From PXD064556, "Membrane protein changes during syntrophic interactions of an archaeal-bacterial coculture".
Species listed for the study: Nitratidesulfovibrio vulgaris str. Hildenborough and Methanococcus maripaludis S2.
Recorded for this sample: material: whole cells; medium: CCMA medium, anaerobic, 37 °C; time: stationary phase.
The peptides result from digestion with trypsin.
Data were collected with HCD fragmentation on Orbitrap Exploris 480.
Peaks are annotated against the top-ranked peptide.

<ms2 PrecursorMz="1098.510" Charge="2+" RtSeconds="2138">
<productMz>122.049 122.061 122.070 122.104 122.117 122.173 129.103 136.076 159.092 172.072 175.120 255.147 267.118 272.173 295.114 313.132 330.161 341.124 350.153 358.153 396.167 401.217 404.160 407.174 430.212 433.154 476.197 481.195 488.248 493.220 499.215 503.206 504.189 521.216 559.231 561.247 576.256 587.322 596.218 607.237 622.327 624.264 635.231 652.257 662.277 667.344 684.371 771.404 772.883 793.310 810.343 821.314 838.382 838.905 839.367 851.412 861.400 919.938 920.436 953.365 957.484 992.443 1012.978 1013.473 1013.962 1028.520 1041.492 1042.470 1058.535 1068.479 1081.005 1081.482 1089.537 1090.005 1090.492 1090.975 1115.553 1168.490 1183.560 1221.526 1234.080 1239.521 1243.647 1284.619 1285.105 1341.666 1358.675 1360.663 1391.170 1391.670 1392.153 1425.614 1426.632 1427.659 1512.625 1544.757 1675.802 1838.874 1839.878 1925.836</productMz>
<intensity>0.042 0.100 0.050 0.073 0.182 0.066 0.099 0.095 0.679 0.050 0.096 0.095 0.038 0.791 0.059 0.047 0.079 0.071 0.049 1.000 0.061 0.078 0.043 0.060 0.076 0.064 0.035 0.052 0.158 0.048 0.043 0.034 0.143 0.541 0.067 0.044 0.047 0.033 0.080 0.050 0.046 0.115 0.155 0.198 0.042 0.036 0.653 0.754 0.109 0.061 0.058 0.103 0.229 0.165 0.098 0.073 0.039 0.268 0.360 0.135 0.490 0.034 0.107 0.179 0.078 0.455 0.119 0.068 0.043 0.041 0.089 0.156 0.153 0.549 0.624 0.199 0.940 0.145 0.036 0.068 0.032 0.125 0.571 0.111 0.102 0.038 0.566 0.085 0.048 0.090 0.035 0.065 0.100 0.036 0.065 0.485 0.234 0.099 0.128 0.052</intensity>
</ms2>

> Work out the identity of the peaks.
175.12 y1 +R; 272.17 y2 +P; 401.22 y3 +E; 488.25 y4 +S; 587.32 y5 +V; 684.37 y6 +P; 771.40 y7 +S; 957.48 y8 +W; 1028.52 y9 +A; 1115.55 y10 +S; 1243.65 y11 +K; 622.33 y11^2+; 1358.68 y12 +D; 1544.76 y13 +W; 772.88 y13^2+; 1675.80 y14 +M; 1838.87 y15 +Y; 919.94 y15^2+; 1012.98 y16^2+ +W; 1041.49 y17^2+ +G; 172.07 b2 +NG; 358.15 b3 +W; 521.22 b4 +Y; 652.26 b5 +M; 953.37 b7 +WD; 1168.49 b9 +KS; 1239.52 b10 +A; 1425.61 b11 +W; 255.15 y2-NH3; 667.34 y6-NH3; 341.12 b3-NH3; 503.21 b4-H2O; 504.19 b4-NH3; 635.23 b5-NH3; 821.31 b6-NH3; 1221.53 b10-H2O; 330.16 a3; 493.22 a4; 624.26 a5; 267.12 int(YM-CO); 295.11 int(YM); 350.15 int(WY); 407.17 int(GWY); 430.21 int(WDK); 433.15 int(MWD); 481.20 int(WYM); 596.22 int(YMWD); 136.08 imm Y; 159.09 imm W; 920.44 y15^2+ isotope; 1013.47 y16^2+ isotope; 1839.88 y15 isotope

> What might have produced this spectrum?
1. NGWYMWDKSAWSPVSEPR (0.99)

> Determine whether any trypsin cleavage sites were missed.
Missed cleavage count: 1; located after K8.

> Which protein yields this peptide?
Uncharacterized protein (DVU_2427, Q729C4, Nitratidesulfovibrio vulgaris), residues 164 to 181.

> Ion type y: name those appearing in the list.
y1, y2, y3, y4, y5, y6, y7, y8, y9, y10, y11, y12, y13, y14, y15, y16 and y17.